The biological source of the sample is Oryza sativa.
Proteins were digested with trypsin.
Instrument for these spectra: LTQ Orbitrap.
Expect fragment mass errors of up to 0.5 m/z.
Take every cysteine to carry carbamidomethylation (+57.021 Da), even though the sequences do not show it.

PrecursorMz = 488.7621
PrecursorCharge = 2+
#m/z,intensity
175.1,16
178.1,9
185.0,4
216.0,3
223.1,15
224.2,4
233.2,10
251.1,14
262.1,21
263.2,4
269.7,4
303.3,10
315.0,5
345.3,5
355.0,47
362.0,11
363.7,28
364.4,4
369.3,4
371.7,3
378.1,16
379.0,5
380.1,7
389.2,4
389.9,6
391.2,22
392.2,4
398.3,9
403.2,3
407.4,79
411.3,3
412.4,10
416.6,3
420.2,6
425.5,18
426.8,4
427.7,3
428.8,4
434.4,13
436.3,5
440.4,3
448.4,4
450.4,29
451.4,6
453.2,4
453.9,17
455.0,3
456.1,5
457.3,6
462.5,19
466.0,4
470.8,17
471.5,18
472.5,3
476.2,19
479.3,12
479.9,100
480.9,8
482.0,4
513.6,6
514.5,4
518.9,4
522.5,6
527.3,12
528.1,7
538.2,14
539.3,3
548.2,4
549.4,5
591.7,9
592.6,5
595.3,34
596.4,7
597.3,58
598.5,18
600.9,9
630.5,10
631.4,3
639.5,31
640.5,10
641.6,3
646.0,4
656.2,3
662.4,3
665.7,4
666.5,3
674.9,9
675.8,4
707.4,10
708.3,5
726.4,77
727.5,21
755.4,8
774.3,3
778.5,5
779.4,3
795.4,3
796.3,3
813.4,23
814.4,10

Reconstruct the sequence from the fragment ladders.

The precursor, m/z 488.7621 with charge state 2+, has neutral mass 975.510 Da.

The y-ion series, read from the C-terminus, with a start of 19.018 (water plus a proton):
y1 175.1: +156.1 = R
y2 303.3: +128.2 = K/Q
y3 450.4: +147.1 = F
y4 597.3: +146.9 = F
y5 726.4: +129.1 = E
y6 813.4: +87.0 = S
MH+ exceeds the last y ion by 163.1, corresponding to Y

b ions, from the N-terminus, starting at a proton (1.007):
b2 251.1: +250.1 = possibly H + L/I, or S + Y (order not shown)
b3 380.1: +129.0 = E
b4 527.3: +147.2 = F
Going from the last b ion to the whole peptide (MH+ minus water): 431.2 = a gap that this step does not resolve

For the matched peptide, YSEFFKR, the calculated mass is 975.481 Da. The steps do not tell K from Q, so the letters chosen there are not shown by the ladders.

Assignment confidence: 0.99
Ions assigned:
ion	m/z
y(1)	175.1
a(2)	223.1
b(2)	251.1
y(2)	303.3
y(5)^2	363.7
b(3)	380.1
y(6)^2	407.4
y(3)	450.4
y(3) isotope	451.4
p-H2O^2	479.9
b(4)	527.3
y(4)	597.3
y(4) isotope	598.5
y(5)	726.4
y(5) isotope	727.5
y(6)-H2O	795.4
y(6)	813.4
y(6) isotope	814.4